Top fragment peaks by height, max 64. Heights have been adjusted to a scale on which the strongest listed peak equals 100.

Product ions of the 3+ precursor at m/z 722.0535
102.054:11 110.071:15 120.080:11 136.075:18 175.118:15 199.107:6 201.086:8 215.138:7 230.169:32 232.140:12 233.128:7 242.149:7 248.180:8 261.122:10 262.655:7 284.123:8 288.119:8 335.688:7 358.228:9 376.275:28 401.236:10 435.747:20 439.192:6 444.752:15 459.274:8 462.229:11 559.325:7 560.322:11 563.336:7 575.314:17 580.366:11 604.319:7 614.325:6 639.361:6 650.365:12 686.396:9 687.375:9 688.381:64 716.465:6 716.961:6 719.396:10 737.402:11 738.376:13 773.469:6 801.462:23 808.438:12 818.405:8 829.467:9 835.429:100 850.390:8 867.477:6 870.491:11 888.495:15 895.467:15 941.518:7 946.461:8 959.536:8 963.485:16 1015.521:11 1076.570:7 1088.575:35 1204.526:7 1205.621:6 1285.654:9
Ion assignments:
m/z 175.118: y1
m/z 232.140: y2
m/z 462.229: y4
m/z 575.314: y5
m/z 738.376: y6
m/z 835.429: y7
m/z 963.485: y8
m/z 1076.570: y9
m/z 1205.621: y10
m/z 358.228: b1
m/z 459.274: b2
m/z 560.322: b3
m/z 688.381: b4
m/z 801.462: b5
m/z 888.495: b6
m/z 959.536: b7
m/z 1088.575: b8
m/z 818.405: y7-NH3
m/z 946.461: y8-NH3
m/z 870.491: b6-H2O
m/z 941.518: b7-H2O
m/z 773.469: a5
m/z 201.086: internal AE
m/z 215.138: internal IT
m/z 233.128: internal PY-CO
m/z 242.149: internal QI
m/z 261.122: internal PY
m/z 288.119: internal SAE
m/z 102.054: E immonium
m/z 136.075: Y immonium
m/z 230.169: intact tag
First choice: (+229.16)-QTTQISAELQPYITEGR, 99%
Modified residues: a TMT 6/10/11-plex tag on the N-terminus
Molecular formula: C91[13C]4H155N24[15N]O32
Error: +0.6 ppm
Matched intensity: 61%
Cleavages seen: 15 of 16
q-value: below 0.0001
Organism: Felis catus
Measured neutral mass: 2163.139 Da
Residues the ladder does not order: T14-E15

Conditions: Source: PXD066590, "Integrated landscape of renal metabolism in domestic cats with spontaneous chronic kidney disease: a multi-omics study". The sample comes from Felis catus. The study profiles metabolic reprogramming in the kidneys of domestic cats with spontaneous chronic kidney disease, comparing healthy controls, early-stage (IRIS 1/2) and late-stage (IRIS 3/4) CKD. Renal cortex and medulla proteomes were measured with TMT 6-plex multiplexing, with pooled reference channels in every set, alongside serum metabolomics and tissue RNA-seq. Conditions of this sample: material: kidney cortex. Digestion: trypsin. Instrument = Orbitrap Fusion Lumos.